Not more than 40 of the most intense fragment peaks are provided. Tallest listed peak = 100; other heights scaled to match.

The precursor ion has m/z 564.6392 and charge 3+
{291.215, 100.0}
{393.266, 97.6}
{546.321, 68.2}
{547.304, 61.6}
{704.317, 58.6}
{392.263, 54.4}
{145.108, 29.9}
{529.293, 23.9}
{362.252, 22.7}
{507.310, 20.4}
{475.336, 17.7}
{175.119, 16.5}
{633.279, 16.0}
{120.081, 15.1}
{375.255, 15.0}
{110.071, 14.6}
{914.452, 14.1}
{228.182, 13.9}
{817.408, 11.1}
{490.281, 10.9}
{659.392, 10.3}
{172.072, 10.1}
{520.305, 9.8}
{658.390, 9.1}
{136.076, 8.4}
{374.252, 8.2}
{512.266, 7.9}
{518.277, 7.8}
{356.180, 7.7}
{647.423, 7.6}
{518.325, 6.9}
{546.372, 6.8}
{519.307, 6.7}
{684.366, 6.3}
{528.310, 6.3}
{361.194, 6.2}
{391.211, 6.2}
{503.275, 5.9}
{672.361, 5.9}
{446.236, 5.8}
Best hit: [+144.1021]-MQDNAPLMTALAK[+144.1021]
P(correct): 99%
Lower-ranked matches: none in contention
Formula: C67[13C]6H126N18[15N]2O21S2 | Monoisotopic mass: 1690.8990 Da | Intensity explained: 33% | Bonds covered: 8 of 12 | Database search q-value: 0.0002 | Source protein: Signal recognition particle receptor subunit alpha (Srpra, Q9DBG7) | Residues: 523-535 | Stretches of unproven order: M1-N4, P6-L7
Fragment assignments: 291.215 (y(1)); 362.252 (y(2)); 475.336 (y(3)); 546.372 (y(4)); 647.423 (y(5)); 633.279 (b(4)); 704.317 (b(5)); 914.452 (b(7)); 145.108 (tag ion)

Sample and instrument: The sample material stems from Mus musculus. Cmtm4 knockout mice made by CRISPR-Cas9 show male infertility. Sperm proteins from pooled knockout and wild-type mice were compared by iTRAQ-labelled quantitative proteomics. Experimental condition: material: sperm; itraq mix: Cmtm4 knockout and wild type. The peptides come from proteins digested with trypsin. Which instrument? Q Exactive.